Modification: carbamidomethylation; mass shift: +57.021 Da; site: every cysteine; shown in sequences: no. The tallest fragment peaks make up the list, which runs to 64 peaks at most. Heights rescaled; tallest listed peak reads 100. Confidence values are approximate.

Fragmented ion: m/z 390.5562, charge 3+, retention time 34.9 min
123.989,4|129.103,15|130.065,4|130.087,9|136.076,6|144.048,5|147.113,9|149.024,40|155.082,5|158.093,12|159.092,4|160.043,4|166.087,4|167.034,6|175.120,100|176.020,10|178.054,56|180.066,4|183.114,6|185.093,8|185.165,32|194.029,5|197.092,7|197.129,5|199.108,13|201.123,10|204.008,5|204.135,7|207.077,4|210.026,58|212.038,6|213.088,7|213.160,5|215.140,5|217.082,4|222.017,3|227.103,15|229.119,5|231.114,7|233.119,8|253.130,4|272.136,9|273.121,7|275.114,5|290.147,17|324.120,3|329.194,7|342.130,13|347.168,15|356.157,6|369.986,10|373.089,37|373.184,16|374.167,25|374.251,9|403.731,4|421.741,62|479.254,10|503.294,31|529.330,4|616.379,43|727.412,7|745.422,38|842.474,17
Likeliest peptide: VLDPEIEAKR - almost certain
Chemical formula: C51H88N14O17
Calculated mass: 1168.6452 Da
Intensity explained: 41%
Backbone bonds with an ion: 7 of 9
Peak assignments: y1-NH3 (158.09); y1 (175.12); a2 (185.17); b2 (213.16); DPE-H2O internal (324.12); DPE internal (342.13); y3 (374.25); y7++ (421.74); y8++ (479.25); y4 (503.29); y5 (616.38); y6-H2O (727.41); y6 (745.42); y7 (842.47)

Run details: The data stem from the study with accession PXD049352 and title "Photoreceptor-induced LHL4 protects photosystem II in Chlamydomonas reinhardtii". The sample comes from Chlamydomonas reinhardtii. The study examines how the LHC-like protein LHL4, induced by UV-B and blue light photoreceptor signalling in Chlamydomonas reinhardtii, protects photosystem II under light stress. Crosslinking mass spectrometry was applied to LHL4-containing blue native gel bands from thylakoids to map its interaction with monomeric photosystem II core complexes. Mildly lysed cells crosslinked with DMTMM, thylakoids purified and separated by BN-PAGE; LHL4 bands excised, re-crosslinked, in-gel digested; 180 min LC gradient, Orbitrap Exploris 480, stepped HCD, charge 3-8. Proteolysis was carried out with trypsin. The instrument in this experiment was Orbitrap Exploris 480.